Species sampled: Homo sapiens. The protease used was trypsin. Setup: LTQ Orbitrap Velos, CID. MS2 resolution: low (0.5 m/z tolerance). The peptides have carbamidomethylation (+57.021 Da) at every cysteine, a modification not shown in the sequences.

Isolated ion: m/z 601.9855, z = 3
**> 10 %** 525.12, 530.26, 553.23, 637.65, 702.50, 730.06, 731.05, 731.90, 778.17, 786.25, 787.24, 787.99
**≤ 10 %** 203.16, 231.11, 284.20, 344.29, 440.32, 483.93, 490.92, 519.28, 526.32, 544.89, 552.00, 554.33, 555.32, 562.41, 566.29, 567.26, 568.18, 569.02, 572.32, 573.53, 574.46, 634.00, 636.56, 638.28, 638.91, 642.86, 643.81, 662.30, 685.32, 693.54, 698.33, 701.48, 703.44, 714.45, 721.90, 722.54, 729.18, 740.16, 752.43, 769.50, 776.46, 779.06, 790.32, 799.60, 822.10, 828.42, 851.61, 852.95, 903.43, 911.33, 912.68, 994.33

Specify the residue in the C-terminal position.
The residue is arginine (R).

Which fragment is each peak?
787.24 -> y15(2+) | 731.05 -> y14(2+) | 637.65 -> y12(2+) | 530.26 -> b5 or y10(2+) | 702.50 -> y13(2+) | 553.23 -> y5 | 776.46 -> y7 | 231.11 -> b2 | 203.16 -> a2 | 852.95 -> y16(2+) | 554.33 -> y5 13C | 344.29 -> b3

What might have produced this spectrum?
- VMLGETNPADSK(+8.01)PGTIR(+10.01), 99%

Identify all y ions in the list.
y5, y7, y12, y13, y14, y15 and y16.

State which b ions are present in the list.
b2 and b3.